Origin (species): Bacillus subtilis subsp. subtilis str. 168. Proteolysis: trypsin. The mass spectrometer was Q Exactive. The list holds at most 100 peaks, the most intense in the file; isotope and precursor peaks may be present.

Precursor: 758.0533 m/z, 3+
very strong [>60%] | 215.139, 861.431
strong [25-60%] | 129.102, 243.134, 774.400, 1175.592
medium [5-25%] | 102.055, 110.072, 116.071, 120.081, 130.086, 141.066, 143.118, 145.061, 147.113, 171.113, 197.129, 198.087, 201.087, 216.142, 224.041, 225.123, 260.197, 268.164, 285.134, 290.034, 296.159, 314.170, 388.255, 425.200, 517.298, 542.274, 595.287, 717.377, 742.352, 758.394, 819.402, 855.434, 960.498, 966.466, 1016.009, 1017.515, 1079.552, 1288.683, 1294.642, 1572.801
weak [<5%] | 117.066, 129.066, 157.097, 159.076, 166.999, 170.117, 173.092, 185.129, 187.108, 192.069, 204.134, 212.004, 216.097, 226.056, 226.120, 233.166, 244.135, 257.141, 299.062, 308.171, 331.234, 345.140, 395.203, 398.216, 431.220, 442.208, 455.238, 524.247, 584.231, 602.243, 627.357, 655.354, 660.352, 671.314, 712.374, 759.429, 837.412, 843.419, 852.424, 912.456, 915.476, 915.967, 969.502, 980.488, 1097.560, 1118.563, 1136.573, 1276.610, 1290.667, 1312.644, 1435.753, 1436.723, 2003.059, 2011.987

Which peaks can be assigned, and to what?
102.055 [a1] | 110.072 [imm. H] | 117.066 [internal-SG-CO] | 120.081 [imm. F] | 129.066 [internal-GA] | 129.102 [y1-H2O] | 130.086 [y1-NH3] | 141.066 [internal-GT-H2O] | 143.118 [internal-GI-CO] | 145.061 [internal-SG] | 147.113 [y1] | 157.097 [internal-GV] | 159.076 [internal-GT] | 171.113 [internal-GI] | 173.092 [internal-AE-CO] | 185.129 [internal-LA] | 187.108 [internal-VS] | 198.087 [internal-GTG-H2O] | 201.087 [internal-AE] | 215.139 [a2] | 216.097 [internal-GTG] | 216.142 [a2 isotope] | 225.123 [b2-H2O] | 243.134 [b2] | 244.135 [b2 isotope] | 257.141 [internal-HF-CO] | 260.197 [y2] | 285.134 [internal-HF] | 296.159 [b3-H2O] | 308.171 [internal-GIH] | 314.170 [b3] | 331.234 [y3] | 345.140 [internal-AESG] | 388.255 [y4] | 395.203 [internal-SGIH] | 398.216 [internal-IHF] | 425.200 [b4-H2O] | 431.220 [y9^2] | 455.238 [internal-GIHF] | 517.298 [y5] | 660.352 [y6] | 717.377 [y7] | 774.400 [y8] | 819.402 [b8-H2O] | 837.412 [b8] | 843.419 [y9-H2O] | 861.431 [y9] | 915.476 [y19^2] | 960.498 [y10] | 966.466 [b9-H2O] | 1017.515 [y11] | 1079.552 [b10-H2O] | 1097.560 [b10] | 1118.563 [y12] | 1136.573 [b11-H2O] | 1175.592 [y13] | 1288.683 [y14] | 1294.642 [b13-H2O] | 1312.644 [b13] | 1435.753 [y15] | 1572.801 [y16] | 2011.987 [y21-H2O]

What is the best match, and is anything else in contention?
ELAESGIHFIGTGVSGGE[Methyl]EGALK (confidence 85%); alternatively something unlisted (confidence 15%)